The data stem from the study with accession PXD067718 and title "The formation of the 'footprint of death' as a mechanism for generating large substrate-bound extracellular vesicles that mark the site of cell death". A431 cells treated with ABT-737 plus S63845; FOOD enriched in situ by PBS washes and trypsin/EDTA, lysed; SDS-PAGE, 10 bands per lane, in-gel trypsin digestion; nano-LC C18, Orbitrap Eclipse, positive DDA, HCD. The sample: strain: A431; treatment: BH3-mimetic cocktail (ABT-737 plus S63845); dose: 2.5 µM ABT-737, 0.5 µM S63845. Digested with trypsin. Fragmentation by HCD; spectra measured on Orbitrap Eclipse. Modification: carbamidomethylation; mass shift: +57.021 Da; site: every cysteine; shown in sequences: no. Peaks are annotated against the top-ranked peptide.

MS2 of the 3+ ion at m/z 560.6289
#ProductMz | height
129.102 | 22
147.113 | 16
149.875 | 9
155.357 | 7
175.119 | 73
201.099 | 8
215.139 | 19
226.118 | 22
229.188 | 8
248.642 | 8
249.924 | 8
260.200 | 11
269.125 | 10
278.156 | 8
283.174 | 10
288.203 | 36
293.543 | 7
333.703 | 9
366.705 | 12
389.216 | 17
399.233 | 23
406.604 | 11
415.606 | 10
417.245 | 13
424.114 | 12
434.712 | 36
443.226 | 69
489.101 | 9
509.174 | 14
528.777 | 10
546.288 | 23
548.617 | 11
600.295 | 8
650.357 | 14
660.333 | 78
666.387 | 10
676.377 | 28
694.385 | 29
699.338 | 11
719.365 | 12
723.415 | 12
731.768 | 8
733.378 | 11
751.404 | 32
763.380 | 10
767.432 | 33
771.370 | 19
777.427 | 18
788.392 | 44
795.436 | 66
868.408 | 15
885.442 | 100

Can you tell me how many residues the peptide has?
The peptide has 14 residues.

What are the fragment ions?
y1 at 175.119 | a2 at 215.139 | PQ internal at 226.118 | y2 at 288.203 | b7-H2O++ at 389.216 | b3 at 399.233 | y3 at 417.245 | y7-NH3++ at 434.712 | y7++ at 443.226 | y4 at 546.288 | y5 at 660.333 | b6-H2O at 676.377 | b6 at 694.385 | y12++ at 719.365 | y6-NH3 at 771.370 | b7-H2O at 777.427 | y6 at 788.392 | b7 at 795.436 | y7-NH3 at 868.408 | y7 at 885.442

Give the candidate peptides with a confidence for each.
LERPPTTPQNEEIR (99%)

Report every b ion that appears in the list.
b3, b6 and b7.